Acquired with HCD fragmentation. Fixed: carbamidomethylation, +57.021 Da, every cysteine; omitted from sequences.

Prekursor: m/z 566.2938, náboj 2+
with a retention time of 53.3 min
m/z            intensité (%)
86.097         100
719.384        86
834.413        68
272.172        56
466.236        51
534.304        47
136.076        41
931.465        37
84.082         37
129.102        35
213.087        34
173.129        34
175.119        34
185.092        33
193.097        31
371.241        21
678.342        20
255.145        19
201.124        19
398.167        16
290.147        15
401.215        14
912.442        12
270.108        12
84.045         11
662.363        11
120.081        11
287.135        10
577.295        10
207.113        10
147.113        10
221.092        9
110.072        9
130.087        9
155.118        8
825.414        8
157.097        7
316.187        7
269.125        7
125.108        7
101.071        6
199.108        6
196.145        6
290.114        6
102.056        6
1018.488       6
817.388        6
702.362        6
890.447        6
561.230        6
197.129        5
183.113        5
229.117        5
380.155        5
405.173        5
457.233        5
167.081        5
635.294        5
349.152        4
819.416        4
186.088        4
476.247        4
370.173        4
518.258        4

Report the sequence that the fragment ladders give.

Precursor neutral mass is 1130.573 Da (m/z 566.2938, charge state 2+).

Start at 19.018 (water plus a proton) and follow the y series from the C-terminus:
y1 175.119: +156.101 = R
y2 272.172: +97.053 = P
y3 371.241: +99.069 = V
y4 534.304: +163.063 = Y
y5 662.363: +128.059 = Q
y6 719.384: +57.021 = G
y7 834.413: +115.029 = D
y8 931.465: +97.052 = P
y9 1018.488: +87.023 = S
End of the y ladder to MH+: 113.09 = L/I

Calculated mass 1130.572 Da; matched peptide LSPDGQYVPR. Caveat: nothing in these steps tells L from I.

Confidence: confident
Marked peaks: Q-NH3 immonium = 84.045; L/I immonium = 86.097; Q immonium = 101.071; Y immonium = 136.076; int(SP-CO) = 157.097; int(SP-H2O) = 167.081; a2 = 173.129; y1 = 175.119; b2-H2O = 183.113; int(SP) = 185.092; int(GQ) = 186.088; int(VP) = 197.129; b2 = 201.124; int(PD) = 213.087; y2-NH3 = 255.145; int(PDG) = 270.108; y2 = 272.172; int(GQY) = 349.152; y3 = 371.241; int(PDGQ) = 398.167; y8-H2O²⁺ = 457.233; y8²⁺ = 466.236; y4 = 534.304; int(PDGQY) = 561.230; y5 = 662.363; y6-NH3 = 702.362; y6 = 719.384; y7-NH3 = 817.388; y7 = 834.413; y8 = 931.465; y9 = 1018.488